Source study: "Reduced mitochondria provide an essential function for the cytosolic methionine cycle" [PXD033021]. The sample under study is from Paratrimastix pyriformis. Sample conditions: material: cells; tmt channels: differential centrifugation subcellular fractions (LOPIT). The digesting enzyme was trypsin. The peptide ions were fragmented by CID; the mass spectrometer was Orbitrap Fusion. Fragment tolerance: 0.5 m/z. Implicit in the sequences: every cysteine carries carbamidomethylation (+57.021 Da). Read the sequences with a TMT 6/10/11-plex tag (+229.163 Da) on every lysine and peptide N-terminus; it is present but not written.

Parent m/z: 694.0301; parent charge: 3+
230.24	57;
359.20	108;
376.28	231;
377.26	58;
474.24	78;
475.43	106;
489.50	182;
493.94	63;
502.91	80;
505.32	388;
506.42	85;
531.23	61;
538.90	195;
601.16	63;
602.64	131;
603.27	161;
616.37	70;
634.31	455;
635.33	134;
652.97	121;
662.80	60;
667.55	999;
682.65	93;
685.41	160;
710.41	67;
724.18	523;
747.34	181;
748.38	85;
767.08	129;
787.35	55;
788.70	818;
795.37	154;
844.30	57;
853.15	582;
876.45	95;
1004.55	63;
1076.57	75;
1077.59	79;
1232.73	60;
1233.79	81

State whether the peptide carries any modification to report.
No, none.

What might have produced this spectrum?
HFGENYVQELEEK
How sure: 99%

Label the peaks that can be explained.
b9++ 667.55; b11++ 788.70; b12++ 853.15; b10++ 724.18; y3+ 634.31; y2+ 505.32; y1+ 376.28; b7++ 538.90; b6++ 489.50; y4+ 747.34; b8++ 603.27; y3+ 13C 635.33; y1-NH3+ 359.20; y5+ 876.45; y2+ 13C 506.42; y4+ 13C 748.38; y6++ 502.91; b7+ 1076.57; y3-H2O+ 616.37; y6+ 1004.55; y6-H2O++ 493.94; y1+ 13C 377.26

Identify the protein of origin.
Pyridoxal phosphate homeostasis protein (PAPYR_2488, A0ABQ8URF6), residues 68 to 80.

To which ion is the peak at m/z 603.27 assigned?
Ion b8++ is the peak at m/z 603.27: the first 8 residues (HFGENYVQ), charge 2+.

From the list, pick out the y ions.
y1, y2, y3, y4, y5 and y6.

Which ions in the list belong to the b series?
b6, b7, b8, b9, b10, b11 and b12.